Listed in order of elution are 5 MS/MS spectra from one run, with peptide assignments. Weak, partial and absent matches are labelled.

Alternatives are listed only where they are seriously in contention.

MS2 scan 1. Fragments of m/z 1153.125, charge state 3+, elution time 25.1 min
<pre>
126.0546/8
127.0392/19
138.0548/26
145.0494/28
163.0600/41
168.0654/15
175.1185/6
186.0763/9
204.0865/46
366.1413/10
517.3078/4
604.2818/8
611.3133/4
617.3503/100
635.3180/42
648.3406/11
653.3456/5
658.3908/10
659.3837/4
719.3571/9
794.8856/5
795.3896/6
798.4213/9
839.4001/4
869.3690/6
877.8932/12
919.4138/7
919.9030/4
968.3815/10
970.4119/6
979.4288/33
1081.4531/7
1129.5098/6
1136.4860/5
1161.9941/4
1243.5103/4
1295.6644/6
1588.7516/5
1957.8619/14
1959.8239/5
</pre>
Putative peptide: GYYN[+1702.5813]QSEDGSHTLQR
Probability: 0.90
Alternative assignments: none
Order not fixed by the main ion series: G1-Q5, S6-D8, G9-H11, T12-Q14
Fragment ions:
- 138.0548: HexNAc fragment
- 168.0654: HexNAc-2H2O
- 175.1185: y1
- 186.0763: HexNAc-H2O
- 204.0865: HexNAc
- 366.1413: HexHexNAc
- 517.3078: y4
- 798.4213: y7
- 877.8932: Y0 2+
- 979.4288: Y1 2+
- 1129.5098: y10
- 1161.9941: Y3 2+
- 1957.8619: Y1

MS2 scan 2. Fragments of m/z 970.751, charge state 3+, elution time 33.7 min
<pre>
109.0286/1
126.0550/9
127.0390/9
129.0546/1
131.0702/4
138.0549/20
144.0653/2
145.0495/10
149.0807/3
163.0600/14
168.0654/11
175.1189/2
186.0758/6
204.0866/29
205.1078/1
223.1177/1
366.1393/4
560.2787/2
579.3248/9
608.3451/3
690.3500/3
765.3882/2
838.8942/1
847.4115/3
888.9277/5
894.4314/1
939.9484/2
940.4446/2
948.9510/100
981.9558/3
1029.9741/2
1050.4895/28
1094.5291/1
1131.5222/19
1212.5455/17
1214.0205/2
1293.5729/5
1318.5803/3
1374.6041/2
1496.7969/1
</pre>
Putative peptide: AN[+1216.4229]ESRLEEADQLYR
Probability: 0.90
Alternative assignments: none
Order not fixed by the main ion series: A1-E3, S4-E7, A9-D10, Q11-Y13
Fragment ions:
- 138.0549: HexNAc fragment
- 144.0653: HexNAc fragment
- 168.0654: HexNAc-2H2O
- 175.1189: y1
- 186.0758: HexNAc-H2O
- 204.0866: HexNAc
- 366.1393: HexHexNAc
- 579.3248: y4
- 690.3500: y11 2+
- 765.3882: y6
- 847.4115: Y0 2+
- 894.4314: y7
- 948.9510: Y1 2+
- 1050.4895: Y2 2+
- 1131.5222: Y3 2+
- 1212.5455: Y4 2+
- 1293.5729: Y5 2+

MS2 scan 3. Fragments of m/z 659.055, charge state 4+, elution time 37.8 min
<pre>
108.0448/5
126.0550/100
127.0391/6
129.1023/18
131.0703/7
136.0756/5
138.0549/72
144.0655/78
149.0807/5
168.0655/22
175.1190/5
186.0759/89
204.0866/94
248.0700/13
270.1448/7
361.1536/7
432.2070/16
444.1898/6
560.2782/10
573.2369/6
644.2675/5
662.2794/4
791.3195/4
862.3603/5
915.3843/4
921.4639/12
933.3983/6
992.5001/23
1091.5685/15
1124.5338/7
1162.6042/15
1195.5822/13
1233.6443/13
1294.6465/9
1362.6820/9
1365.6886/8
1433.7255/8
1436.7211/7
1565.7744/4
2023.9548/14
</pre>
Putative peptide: SC[+57.0215]LTEAEAAVATQETSTVR with O-linked sugar of composition HexNAc3 (+609.238 Da) (unlocalised)
Probability: 0.90
Alternative assignments: none
Fragment ions:
- 138.0549: HexNAc fragment
- 144.0655: HexNAc fragment
- 168.0655: HexNAc-2H2O
- 175.1190: y1
- 186.0759: HexNAc-H2O
- 204.0866: HexNAc
- 248.0700: b2
- 361.1536: b3
- 444.1898: b4-H2O
- 573.2369: b5-H2O
- 644.2675: b6-H2O
- 662.2794: b6
- 791.3195: b7
- 862.3603: b8
- 915.3843: b9-H2O
- 921.4639: y8
- 933.3983: b9
- 992.5001: y9
- 1091.5685: y10
- 1162.6042: y11
- 1233.6443: y12
- 1362.6820: y13
- 1433.7255: y14
- 2023.9548: Y0

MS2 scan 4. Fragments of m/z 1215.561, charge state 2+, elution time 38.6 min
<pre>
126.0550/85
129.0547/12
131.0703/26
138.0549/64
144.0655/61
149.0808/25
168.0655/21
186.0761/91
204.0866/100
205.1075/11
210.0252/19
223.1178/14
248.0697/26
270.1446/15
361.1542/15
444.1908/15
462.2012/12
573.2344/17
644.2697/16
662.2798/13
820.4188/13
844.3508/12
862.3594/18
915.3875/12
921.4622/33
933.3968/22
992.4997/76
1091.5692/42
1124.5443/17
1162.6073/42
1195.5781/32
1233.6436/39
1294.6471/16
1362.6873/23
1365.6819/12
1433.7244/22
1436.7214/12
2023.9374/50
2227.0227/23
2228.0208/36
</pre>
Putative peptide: SC[+57.0215]LTEAEAAVATQETSTVR, carrying O-linked sugar of composition HexNAc2 (+406.159 Da) at an undetermined site
Probability: 0.90
Alternative assignments: none
Fragment ions:
- 138.0549: HexNAc fragment
- 144.0655: HexNAc fragment
- 168.0655: HexNAc-2H2O
- 186.0761: HexNAc-H2O
- 204.0866: HexNAc
- 248.0697: b2
- 361.1542: b3
- 444.1908: b4-H2O
- 462.2012: b4
- 573.2344: b5-H2O
- 644.2697: b6-H2O
- 662.2798: b6
- 820.4188: y7
- 844.3508: b8-H2O
- 862.3594: b8
- 915.3875: b9-H2O
- 921.4622: y8
- 933.3968: b9
- 992.4997: y9
- 1091.5692: y10
- 1162.6073: y11
- 1233.6436: y12
- 1362.6873: y13
- 1433.7244: y14
- 2227.0227: Y1
- 2228.0208: Y1 iso1

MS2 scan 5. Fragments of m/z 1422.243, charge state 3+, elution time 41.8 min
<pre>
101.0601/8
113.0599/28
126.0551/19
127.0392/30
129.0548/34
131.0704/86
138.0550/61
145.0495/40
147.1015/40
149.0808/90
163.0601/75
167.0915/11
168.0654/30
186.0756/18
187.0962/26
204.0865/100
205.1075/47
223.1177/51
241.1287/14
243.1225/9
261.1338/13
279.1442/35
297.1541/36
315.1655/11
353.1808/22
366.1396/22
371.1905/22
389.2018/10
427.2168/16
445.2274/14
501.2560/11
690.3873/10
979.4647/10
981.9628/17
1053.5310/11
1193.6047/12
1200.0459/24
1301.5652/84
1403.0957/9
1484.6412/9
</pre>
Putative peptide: unidentified

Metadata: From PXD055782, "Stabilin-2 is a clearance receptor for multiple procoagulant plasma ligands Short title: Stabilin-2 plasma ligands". This sample is of Homo sapiens origin. Protein cleavage by trypsin. Spectra were recorded on Q Exactive using HCD fragmentation.